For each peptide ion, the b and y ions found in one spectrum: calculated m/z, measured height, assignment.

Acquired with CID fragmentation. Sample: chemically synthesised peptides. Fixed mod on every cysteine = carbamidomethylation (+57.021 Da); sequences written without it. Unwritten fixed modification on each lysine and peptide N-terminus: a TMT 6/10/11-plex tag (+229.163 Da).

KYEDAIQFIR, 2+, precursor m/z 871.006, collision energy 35
```
- mz[435.271]=20 y(3)
- mz[533.303]=60 b(5)^2+
- mz[563.330]=30 y(4)
- mz[587.428]=120 b(1)
- mz[589.845]=100 b(6)^2+
- mz[653.874]=300 b(7)^2+
- mz[676.414]=20 y(5)
- mz[727.408]=230 b(8)^2+
- mz[747.451]=999 y(6)
- mz[750.491]=50 b(2)
- mz[783.950]=110 b(9)^2+
- mz[879.534]=60 b(3)
- mz[991.521]=40 y(8)
- mz[994.561]=909 b(4)
- mz[1065.598]=60 b(5)
- mz[1154.584]=160 y(9)
- mz[1178.682]=90 b(6)
- mz[1306.741]=60 b(7)
- mz[1453.809]=60 b(8)
- mz[1566.893]=100 b(9)
```

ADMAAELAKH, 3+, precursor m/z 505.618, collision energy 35
```
- mz[156.077]=60 y(1)
- mz[257.171]=30 y(2)^2+
- mz[292.690]=50 y(3)^2+
- mz[349.232]=110 y(4)^2+
- mz[413.753]=10 y(5)^2+
- mz[416.234]=40 b(2)
- mz[449.271]=10 y(6)^2+
- mz[484.790]=10 y(7)^2+
- mz[513.335]=110 y(2)
- mz[547.275]=20 b(3)
- mz[550.310]=30 y(8)^2+
- mz[584.372]=130 y(3)
- mz[618.312]=100 b(4)
- mz[680.389]=999 b(9)^2+
- mz[689.349]=110 b(5)
- mz[697.456]=40 y(4)
- mz[818.392]=230 b(6)
- mz[931.476]=30 b(7)
- mz[1002.513]=20 b(8)
```

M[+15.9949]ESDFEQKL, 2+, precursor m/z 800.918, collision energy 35
```
- mz[377.206]=60 b(1)
- mz[489.360]=180 y(2)
- mz[504.782]=10 y(6)^2+
- mz[506.248]=120 b(2)
- mz[548.298]=20 y(7)^2+
- mz[593.280]=30 b(3)
- mz[617.418]=350 y(3)
- mz[708.307]=440 b(4)
- mz[735.371]=659 b(8)^2+
- mz[746.461]=150 y(4)
- mz[855.376]=70 b(5)
- mz[893.529]=999 y(5)
- mz[984.418]=180 b(6)
- mz[1008.556]=80 y(6)
- mz[1095.588]=300 y(7)
- mz[1112.477]=60 b(7)
- mz[1224.631]=170 y(8)
```